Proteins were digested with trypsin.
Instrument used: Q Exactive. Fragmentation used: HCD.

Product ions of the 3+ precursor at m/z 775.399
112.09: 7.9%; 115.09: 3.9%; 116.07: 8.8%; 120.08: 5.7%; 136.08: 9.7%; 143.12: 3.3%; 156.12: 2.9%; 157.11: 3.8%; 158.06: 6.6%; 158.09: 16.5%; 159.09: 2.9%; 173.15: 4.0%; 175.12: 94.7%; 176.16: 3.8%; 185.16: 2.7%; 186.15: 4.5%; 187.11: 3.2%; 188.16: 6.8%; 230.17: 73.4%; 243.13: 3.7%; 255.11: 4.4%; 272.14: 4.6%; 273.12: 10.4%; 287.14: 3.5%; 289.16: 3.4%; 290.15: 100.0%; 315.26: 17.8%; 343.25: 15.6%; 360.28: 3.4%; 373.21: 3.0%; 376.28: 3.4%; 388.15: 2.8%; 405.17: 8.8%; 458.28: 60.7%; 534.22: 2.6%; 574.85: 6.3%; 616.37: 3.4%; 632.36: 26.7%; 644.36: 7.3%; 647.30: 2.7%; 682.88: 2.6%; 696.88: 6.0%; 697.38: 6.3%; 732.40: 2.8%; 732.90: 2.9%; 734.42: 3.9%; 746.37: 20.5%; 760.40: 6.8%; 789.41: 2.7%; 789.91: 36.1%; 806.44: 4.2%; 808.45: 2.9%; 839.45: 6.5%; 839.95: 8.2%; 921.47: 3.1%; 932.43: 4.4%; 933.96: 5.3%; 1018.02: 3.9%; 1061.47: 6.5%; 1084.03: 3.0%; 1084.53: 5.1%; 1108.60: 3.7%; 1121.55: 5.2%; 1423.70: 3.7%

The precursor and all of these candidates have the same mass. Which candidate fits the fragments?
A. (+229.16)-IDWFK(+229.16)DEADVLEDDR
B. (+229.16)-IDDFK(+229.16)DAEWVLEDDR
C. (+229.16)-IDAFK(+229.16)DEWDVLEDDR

(+229.16)-IDWFK(+229.16)DEADVLEDDR, labeled A. In terms of matched b and y ions, the counts are 19 for A, 16 for B and 14 for C.

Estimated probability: 99%
Annotated peaks: 112.09 (immonium R-NH3); 120.08 (immonium F); 157.11 (y(1)-H2O); 158.09 (y(1)-NH3); 159.09 (immonium W); 175.12 (y(1)); 230.17 (cleaved tag); 243.13 (int LE); 272.14 (y(2)-H2O); 273.12 (y(2)-NH3); 290.15 (y(2)); 315.26 (a(1)); 343.25 (b(1)); 388.15 (y(3)-NH3); 405.17 (y(3)); 458.28 (b(2)); 534.22 (y(4)); 574.85 (b(5)(2+)); 616.37 (a(3)); 632.36 (b(6)(2+)); 644.36 (b(3)); 647.30 (y(5)); 696.88 (b(7)(2+)); 697.38 (b(7)(2+) M+1); 732.40 (b(8)(2+)); 732.90 (b(8)(2+) M+1); 746.37 (y(6)); 789.91 (b(9)(2+)); 806.44 (int DWFK(+229.16)); 839.45 (b(10)(2+)); 839.95 (b(10)(2+) M+1); 932.43 (y(8)); 933.96 (y(13)(2+)); 1018.02 (b(13)(2+)); 1061.47 (y(9))